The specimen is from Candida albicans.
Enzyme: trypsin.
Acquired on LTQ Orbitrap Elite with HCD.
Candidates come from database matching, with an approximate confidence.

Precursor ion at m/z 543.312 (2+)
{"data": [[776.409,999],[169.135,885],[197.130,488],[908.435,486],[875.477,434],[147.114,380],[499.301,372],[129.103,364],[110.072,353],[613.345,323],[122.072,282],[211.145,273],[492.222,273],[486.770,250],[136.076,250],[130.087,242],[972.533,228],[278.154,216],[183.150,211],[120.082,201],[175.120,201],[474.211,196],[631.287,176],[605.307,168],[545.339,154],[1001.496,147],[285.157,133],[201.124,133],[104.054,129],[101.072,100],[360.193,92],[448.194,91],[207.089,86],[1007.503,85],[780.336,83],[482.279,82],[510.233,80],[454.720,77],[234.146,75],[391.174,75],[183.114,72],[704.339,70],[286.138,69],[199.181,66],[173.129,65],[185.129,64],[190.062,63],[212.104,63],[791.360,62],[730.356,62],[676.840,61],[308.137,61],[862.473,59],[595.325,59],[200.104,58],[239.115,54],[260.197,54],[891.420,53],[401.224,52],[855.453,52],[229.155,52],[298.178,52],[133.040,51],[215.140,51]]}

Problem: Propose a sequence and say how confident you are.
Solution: IPVYNPNIR, probability 99%

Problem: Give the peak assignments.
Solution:
| m/z | ion |
|---|---|
| 136.08 | Y immonium |
| 175.12 | y1 |
| 183.15 | a2 |
| 211.15 | b2 |
| 360.19 | PVY internal |
| 482.28 | y4-17 |
| 486.77 | y8^2 |
| 499.30 | y4 |
| 613.35 | y5 |
| 776.41 | y6 |
| 875.48 | y7 |
| 972.53 | y8 |

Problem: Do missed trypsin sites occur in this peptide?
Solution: Missed cleavages: none.